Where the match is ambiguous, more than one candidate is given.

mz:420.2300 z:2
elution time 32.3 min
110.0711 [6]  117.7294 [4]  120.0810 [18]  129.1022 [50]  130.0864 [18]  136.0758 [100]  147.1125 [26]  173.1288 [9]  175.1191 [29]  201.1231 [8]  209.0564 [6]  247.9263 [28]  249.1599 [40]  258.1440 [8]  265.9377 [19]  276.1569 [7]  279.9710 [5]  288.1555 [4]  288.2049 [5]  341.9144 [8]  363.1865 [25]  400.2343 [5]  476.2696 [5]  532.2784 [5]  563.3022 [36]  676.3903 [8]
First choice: YISLSEK
Reliability: almost certain, 98%
Modifications: none; Monoisotopic mass: 838.4436 Da; Explained intensity: 71%; Stretches of unproven order: none
Fragment assignments: 129.10 -> y1-H2O; 130.09 -> y1-NH3; 136.08 -> Y immonium; 147.11 -> y1; 173.13 -> internal IS-CO; 201.12 -> internal IS; 249.16 -> a2; 258.14 -> y2-H2O; 276.16 -> y2; 288.16 -> internal SLS; 363.19 -> y3; 476.27 -> y4; 563.30 -> y5; 676.39 -> y6

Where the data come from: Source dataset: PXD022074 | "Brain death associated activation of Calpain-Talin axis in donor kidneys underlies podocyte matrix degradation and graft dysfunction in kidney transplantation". Sample organism: Homo sapiens. Biopsies homogenised in RIPA with inhibitors; pools of five per outcome separated by SDS-PAGE, lanes cut into horizontal slices, in-gel reduction, alkylation and trypsin digestion; nano-UHPLC-MS/MS on Q Exactive HF, label-free. The digesting enzyme was trypsin. Spectra from Q Exactive HF.